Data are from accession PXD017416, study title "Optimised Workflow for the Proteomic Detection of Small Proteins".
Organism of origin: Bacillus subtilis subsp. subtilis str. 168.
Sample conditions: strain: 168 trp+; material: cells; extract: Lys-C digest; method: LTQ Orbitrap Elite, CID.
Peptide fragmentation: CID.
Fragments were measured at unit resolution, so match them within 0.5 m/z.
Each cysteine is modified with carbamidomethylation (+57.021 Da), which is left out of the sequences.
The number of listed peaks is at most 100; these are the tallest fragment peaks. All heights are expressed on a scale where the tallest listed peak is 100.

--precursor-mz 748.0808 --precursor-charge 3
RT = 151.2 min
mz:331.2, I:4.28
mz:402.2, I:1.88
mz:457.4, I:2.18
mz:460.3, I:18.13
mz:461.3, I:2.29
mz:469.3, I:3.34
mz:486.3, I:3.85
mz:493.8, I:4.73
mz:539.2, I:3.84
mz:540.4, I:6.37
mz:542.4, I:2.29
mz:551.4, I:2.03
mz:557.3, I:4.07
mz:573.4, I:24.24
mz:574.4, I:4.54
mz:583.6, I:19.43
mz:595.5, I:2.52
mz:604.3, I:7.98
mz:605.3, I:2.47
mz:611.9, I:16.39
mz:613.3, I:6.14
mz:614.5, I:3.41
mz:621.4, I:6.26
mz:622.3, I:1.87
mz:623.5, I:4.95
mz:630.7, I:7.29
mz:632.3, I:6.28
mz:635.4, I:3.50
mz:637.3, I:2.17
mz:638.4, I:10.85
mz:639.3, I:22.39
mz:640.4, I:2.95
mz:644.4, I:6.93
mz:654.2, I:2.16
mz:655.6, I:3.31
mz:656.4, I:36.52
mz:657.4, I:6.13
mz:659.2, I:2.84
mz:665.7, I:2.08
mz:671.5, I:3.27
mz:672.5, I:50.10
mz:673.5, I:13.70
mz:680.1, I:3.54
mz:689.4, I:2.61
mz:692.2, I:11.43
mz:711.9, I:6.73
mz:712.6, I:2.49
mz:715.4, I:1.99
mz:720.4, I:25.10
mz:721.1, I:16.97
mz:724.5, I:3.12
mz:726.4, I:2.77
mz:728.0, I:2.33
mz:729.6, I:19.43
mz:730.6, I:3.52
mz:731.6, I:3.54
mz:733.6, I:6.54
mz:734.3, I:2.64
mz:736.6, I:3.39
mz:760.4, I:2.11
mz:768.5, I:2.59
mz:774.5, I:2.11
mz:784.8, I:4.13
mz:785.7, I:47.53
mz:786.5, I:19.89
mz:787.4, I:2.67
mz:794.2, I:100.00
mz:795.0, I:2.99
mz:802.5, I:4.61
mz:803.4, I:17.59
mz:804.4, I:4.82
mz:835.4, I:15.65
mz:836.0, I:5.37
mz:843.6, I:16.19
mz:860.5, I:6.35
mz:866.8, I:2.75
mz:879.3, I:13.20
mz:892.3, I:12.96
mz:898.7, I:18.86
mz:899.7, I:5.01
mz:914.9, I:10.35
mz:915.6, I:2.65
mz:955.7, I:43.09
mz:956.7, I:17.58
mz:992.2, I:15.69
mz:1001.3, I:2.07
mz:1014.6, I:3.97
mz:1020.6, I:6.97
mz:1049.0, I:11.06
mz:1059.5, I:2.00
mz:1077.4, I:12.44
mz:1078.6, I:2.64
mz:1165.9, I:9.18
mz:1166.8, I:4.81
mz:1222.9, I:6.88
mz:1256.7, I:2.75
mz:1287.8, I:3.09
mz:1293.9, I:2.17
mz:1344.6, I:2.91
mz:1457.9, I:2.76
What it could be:
  AGDK(carb)AAVFGCGPIGLLVIEALK (probable, 85%)
  something else (unlikely, 15%)
PTMs: carbamylation on K4 | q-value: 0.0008 | Organism: Bacillus subtilis | Measured neutral mass: 2241.221 Da
Fragment matches:
y15^2+ 794.2
y6 672.5
y7 785.7
y9 955.7
b7 656.4
y14^2+ or b15-H2O^2+ 720.4
y5 573.4
b7-NH3 639.3
y7 13C 786.5
y11^2+ 583.6
b15^2+ 729.6
y8 898.7
y4 460.3
b8 803.4
y12^2+ 611.9
y16^2+ 843.6
b20^2+ 992.2
b17^2+ 835.4
y6 13C 673.5
y17^2+ 879.3
b18^2+ 892.3
b11 or y21-H2O^2+ 1077.4
y13^2+ 692.2
b7-H2O 638.4
y18^2+ 914.9
y11 1165.9
b10 1020.6
b13^2+ 644.4
y12 1222.9
b9 860.5
b7 13C 657.4
y8 13C 899.7
b8 13C 804.4
y11 13C 1166.8
y3 331.2
b6 557.3
b5 486.3
b5-NH3 469.3
b13 1287.8
b7-NH3 13C 640.4
b14 1344.6
b15 1457.9
y4 13C 461.3
b11-H2O 1059.5